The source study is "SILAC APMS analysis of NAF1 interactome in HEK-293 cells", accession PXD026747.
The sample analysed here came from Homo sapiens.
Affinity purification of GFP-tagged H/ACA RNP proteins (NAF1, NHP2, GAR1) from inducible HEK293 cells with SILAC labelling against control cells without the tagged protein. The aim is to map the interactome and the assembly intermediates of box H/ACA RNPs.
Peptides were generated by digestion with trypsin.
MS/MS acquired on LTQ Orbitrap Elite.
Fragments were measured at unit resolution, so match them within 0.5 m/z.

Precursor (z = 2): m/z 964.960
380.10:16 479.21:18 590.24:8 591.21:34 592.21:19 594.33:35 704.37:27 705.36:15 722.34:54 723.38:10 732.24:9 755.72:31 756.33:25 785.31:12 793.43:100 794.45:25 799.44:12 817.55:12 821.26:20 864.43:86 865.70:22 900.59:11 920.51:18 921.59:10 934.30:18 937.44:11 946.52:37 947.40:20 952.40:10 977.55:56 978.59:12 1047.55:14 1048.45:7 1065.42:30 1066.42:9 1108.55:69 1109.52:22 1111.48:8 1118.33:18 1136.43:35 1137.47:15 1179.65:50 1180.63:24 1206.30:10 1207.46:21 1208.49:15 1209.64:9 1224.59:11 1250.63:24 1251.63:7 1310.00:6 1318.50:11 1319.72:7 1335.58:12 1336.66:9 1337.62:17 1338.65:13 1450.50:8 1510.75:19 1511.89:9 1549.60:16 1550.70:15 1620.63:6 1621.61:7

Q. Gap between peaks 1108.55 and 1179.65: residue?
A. The difference is 71.10, which corresponds to alanine (A), residue mass 71.04.

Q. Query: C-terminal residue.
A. Arginine (R).

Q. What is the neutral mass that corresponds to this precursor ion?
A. 1927.905 Da, which is the difference m/z − 1.00728 multiplied by 2.

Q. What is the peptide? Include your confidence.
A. DESSPYAAMLAAQDVAQR[Label:13C(6)] (99%)

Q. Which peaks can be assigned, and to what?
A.
- y3, 380.10
- y4, 479.21
- y11++, 590.24
- y5, 594.33
- y6-H2O, 704.37
- y6, 722.34
- y6 iso1, 723.38
- b7-H2O, 732.24
- y14++, 755.72
- y7, 793.43
- y7 iso1, 794.45
- y15++, 799.44
- b8, 821.26
- y8, 864.43
- b9-H2O, 934.30
- b9, 952.40
- y9, 977.55
- y9 iso1, 978.59
- b10, 1065.42
- b10 iso1, 1066.42
- y10, 1108.55
- y10 iso1, 1109.52
- b11, 1136.43
- b11 iso1, 1137.47
- y11, 1179.65
- y11 iso1, 1180.63
- b12, 1207.46
- b12 iso1, 1208.49
- y12, 1250.63
- y12 iso1, 1251.63
- b13-NH3, 1318.50
- b13, 1335.58
- b13 iso1, 1336.66
- b14, 1450.50
- y14, 1510.75
- y14 iso1, 1511.89
- b15, 1549.60
- b15 iso1, 1550.70
- b16, 1620.63
- b16 iso1, 1621.61

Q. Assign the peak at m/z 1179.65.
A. m/z 1179.65 corresponds to y11, i.e. the last 11 residues (AMLAAQDVAQR), charge 1+.

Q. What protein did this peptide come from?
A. Small ribosomal subunit protein uS11 (RPS14, P62263), residues 67 to 84.

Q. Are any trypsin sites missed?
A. No missed cleavages.

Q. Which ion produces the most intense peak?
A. The signal at m/z 793.43 corresponds to y7, namely the last 7 residues (AQDVAQR), charge 1+.